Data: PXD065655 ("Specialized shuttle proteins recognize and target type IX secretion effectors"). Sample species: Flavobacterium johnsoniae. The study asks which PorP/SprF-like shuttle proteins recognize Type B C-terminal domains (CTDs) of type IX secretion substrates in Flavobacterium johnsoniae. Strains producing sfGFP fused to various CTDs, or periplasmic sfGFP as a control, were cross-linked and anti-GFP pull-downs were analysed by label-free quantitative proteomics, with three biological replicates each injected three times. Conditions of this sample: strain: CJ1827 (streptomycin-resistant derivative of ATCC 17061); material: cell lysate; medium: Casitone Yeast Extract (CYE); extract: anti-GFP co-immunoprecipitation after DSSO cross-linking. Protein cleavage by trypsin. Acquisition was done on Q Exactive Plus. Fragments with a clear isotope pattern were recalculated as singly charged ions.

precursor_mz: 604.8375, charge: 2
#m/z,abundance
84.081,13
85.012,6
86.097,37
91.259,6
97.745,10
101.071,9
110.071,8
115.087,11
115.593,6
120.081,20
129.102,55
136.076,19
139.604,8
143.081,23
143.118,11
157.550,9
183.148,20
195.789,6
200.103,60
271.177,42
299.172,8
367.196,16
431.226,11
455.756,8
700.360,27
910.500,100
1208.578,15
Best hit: AAGVPIYGIYGK
Confidence: fairly confident
Formula: C58H89N13O15; Monoisotopic mass: 1207.6601 Da; Precursor error: +0.3 ppm; Protein match: Proline iminopeptidase (SAMN05444388_111113, A0A1M5TFU5); Residues: 244-255; Taxon: Flavobacterium johnsoniae; Measured neutral mass: 1207.660 Da; Order taken from the database: P5-I6, Y7-I9, Y10-K12
What each peak is: y3 367.196 | y6 700.360 | y8 910.500 | y8++ 455.756 | b2 143.081 | b3 200.103 | b4 299.172 | y1-H2O 129.102 | a2 115.087 | a4 271.177 | int PIYG 431.226 | K-NH3 immonium 84.081 | L/I immonium 86.097 | Y immonium 136.076